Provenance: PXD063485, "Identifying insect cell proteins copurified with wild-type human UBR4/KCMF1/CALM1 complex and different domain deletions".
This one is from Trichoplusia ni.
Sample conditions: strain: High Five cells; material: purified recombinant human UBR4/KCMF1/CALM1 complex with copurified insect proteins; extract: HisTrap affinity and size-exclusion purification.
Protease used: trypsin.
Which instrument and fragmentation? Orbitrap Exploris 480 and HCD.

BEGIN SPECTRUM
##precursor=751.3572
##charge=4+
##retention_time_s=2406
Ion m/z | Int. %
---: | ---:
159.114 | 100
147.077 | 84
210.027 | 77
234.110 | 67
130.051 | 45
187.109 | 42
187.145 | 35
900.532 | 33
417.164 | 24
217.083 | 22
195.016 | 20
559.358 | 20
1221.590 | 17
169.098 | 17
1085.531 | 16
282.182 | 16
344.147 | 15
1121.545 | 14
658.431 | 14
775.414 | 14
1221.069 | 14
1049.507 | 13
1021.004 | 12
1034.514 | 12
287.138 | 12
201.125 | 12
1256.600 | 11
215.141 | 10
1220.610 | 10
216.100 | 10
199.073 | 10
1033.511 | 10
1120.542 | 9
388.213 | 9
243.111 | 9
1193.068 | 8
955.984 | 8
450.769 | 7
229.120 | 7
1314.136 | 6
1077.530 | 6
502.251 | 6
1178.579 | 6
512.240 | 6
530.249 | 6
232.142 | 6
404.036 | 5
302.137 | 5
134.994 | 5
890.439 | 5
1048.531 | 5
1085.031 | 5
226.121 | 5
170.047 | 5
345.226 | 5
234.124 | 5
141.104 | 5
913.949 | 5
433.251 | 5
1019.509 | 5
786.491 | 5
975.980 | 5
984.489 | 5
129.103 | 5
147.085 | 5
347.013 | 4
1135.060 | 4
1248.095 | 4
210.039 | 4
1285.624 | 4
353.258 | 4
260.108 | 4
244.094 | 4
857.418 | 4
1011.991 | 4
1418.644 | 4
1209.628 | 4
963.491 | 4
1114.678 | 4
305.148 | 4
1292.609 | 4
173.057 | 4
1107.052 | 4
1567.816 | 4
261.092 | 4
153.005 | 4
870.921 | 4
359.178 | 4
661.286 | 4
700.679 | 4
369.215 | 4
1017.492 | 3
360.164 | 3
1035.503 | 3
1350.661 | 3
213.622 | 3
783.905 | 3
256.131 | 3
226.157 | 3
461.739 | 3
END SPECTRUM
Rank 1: SVDDIMQVDDKGDKPKPQVMEVDGAASQ (probable, 90%)
Elemental formula: C124H204N34O48S2
Precursor error: -0.4 ppm
Explained intensity: 49%
Bonds covered: 12 of 27
Observed mass: 3001.400 Da
Order not fixed by the main ion series: S1-V2, Q7-V19, M20-E21, V22-D23
Matched peaks: 147.077 = y1, 234.110 = y2, 305.148 = y3, 187.109 = b2, 302.137 = b3, 417.164 = b4, 530.249 = b5, 661.286 = b6, 1048.531 = b19^2, 1178.579 = b21^2, 1285.624 = b23^2, 857.418 = b23^3, 1314.136 = b24^2, 130.051 = y1-NH3, 216.100 = y2-H2O, 217.083 = y2-NH3, 287.138 = y3-H2O, 783.905 = y15-H2O^2, 1049.507 = y20-NH3^2, 169.098 = b2-H2O, 512.240 = b5-H2O, 159.114 = a2, 502.251 = a5, 173.057 = GD internal, 201.125 = DI-CO internal, 226.121 = PQ internal, 226.157 = KP internal, 229.120 = DI internal, 244.094 = DGA internal, 260.108 = MQ internal, 261.092 = ME internal, 344.147 = DDI internal, 359.178 = MQV internal, 360.164 = DIM internal